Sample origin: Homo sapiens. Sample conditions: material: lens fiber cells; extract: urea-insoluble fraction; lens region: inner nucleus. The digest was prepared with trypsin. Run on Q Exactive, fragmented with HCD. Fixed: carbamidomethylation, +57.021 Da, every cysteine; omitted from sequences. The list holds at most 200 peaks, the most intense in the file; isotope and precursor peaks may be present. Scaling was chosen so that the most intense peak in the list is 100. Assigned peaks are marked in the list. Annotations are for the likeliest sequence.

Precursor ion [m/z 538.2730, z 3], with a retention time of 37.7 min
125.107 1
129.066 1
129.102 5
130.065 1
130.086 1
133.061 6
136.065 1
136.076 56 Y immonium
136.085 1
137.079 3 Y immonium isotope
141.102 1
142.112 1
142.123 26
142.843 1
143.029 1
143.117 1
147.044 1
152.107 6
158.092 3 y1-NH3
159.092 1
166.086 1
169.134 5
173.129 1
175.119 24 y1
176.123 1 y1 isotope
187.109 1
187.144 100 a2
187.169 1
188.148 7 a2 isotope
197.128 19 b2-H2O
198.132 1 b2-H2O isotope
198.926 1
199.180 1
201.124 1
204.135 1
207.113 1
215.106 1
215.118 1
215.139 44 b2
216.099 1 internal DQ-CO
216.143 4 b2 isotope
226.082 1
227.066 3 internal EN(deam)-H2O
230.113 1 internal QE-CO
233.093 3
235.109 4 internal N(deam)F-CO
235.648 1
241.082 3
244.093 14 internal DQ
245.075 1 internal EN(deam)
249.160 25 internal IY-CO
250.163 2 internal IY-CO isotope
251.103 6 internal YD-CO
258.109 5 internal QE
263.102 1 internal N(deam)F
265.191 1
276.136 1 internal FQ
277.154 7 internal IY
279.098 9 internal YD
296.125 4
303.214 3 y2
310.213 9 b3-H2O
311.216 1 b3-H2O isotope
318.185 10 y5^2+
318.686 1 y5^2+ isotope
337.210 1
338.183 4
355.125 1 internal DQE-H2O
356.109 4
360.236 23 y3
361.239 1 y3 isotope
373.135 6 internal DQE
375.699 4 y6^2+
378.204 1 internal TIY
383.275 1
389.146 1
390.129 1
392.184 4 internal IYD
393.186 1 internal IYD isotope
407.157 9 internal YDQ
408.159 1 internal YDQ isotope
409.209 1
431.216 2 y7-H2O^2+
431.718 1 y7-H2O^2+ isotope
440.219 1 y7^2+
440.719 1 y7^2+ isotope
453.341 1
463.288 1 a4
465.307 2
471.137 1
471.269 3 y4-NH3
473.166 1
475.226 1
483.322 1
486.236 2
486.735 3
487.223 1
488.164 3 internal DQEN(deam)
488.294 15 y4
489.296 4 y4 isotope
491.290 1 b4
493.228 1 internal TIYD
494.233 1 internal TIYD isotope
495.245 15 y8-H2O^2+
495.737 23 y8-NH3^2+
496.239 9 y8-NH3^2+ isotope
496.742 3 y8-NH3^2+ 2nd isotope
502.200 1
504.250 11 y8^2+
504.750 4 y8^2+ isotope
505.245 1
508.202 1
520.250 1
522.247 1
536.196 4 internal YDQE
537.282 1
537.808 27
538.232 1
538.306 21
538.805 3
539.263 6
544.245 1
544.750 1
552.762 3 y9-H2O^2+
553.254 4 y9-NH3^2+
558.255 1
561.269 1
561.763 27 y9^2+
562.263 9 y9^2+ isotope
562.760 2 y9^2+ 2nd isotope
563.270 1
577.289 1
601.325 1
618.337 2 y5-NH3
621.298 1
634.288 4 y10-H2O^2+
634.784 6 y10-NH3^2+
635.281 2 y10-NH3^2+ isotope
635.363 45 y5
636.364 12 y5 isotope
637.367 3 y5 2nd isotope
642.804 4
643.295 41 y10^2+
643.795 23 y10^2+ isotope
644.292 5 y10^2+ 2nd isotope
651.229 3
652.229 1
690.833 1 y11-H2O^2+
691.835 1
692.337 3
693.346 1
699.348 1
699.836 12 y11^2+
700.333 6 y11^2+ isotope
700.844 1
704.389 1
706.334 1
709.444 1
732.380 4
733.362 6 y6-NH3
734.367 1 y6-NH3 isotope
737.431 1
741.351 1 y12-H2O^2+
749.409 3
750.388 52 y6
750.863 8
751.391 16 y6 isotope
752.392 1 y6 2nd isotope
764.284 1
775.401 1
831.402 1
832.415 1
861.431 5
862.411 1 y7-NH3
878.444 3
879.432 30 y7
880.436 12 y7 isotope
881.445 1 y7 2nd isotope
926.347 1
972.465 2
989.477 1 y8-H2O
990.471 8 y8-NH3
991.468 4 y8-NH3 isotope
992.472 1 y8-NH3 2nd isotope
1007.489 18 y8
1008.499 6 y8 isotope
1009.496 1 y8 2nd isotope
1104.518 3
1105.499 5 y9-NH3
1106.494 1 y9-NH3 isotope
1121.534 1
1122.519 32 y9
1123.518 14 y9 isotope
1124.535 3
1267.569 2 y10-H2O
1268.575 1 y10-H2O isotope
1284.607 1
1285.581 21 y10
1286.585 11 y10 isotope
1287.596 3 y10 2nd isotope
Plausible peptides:
- ITIYDQEN(deam)FQGKR (confident, 99%)
Mods: deamidation on N8
Calculated mass: 1611.7893 Da
Precursor mass error: +4.9 ppm
Observed mass: 1611.797 Da
Residues the ladder does not order: I1-T2